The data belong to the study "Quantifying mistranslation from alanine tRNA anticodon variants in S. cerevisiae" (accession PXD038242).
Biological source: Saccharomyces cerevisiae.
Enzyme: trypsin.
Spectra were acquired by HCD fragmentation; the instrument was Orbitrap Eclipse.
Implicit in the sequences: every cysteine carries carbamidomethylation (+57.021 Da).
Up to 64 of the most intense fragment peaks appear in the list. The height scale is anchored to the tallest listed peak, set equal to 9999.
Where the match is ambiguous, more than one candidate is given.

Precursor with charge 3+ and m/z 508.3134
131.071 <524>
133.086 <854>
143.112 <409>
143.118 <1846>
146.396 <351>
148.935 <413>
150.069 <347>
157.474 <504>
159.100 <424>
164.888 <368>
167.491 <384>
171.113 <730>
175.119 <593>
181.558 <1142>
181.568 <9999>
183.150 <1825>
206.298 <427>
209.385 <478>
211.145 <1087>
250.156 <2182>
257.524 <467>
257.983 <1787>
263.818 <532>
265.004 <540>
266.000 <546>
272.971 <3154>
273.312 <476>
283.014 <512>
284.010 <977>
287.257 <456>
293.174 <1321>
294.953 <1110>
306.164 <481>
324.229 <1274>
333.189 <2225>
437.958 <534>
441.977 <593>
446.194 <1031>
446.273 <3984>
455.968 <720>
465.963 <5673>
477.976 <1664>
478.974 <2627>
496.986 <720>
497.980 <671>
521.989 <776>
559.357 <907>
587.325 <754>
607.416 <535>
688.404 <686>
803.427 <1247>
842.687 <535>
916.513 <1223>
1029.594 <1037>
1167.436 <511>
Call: GILPIILDELISAR
Certainty: 99%
Modified residues: none
Precursor error: +3.5 ppm
Explained intensity: 24%
Protein: DNA polymerase delta catalytic subunit (POL3, P15436)
Location: 661-674
Measured neutral mass: 1521.918 Da
Marked peaks: {"y4": 446.273, "y3": 333.189, "a2": 143.118, "ILP internal": 324.229, "y7": 803.427, "y8": 916.513, "y9": 1029.594, "y5": 559.357, "b2": 171.113, "y6": 688.404, "y1": 175.119, "b6": 607.416}